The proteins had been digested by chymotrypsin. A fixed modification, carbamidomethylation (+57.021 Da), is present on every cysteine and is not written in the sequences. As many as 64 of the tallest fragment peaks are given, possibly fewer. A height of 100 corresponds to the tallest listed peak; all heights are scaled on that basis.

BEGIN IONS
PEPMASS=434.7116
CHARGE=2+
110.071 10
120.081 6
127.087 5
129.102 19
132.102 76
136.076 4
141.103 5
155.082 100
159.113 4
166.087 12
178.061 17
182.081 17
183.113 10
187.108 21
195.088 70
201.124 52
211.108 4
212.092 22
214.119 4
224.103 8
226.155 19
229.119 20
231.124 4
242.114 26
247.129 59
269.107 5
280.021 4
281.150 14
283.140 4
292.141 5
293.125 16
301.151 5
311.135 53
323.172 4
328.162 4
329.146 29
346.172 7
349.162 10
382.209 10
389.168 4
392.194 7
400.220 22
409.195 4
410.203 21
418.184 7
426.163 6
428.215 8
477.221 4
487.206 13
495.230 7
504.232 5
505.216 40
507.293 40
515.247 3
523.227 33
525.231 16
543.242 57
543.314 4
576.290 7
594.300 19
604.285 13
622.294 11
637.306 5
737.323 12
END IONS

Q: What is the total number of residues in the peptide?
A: 9 residues.

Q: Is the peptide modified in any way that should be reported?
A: Modifications to report: none.

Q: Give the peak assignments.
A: 132.102 (y1), 247.129 (y2), 195.088 (b2), 292.141 (b3), 349.162 (b4), 523.227 (b6), 622.294 (b7), 737.323 (b8), 229.119 (y2-H2O), 418.184 (b5-H2O), 505.216 (b6-H2O), 604.285 (b7-H2O), 495.230 (a6), 594.300 (a7), 224.103 (int PGS-H2O), 242.114 (int PGS), 329.146 (int PGSS), 389.168 (int SSVD), 428.215 (int PGSSV), 543.242 (int PGSSVD), 110.071 (imm(H))

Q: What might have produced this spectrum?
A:
1. GHPGSSVDL (0.99)

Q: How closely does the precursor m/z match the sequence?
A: theoretical_mz=434.7116; error=0.0 ppm.

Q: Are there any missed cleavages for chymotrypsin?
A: Missed sites: 0.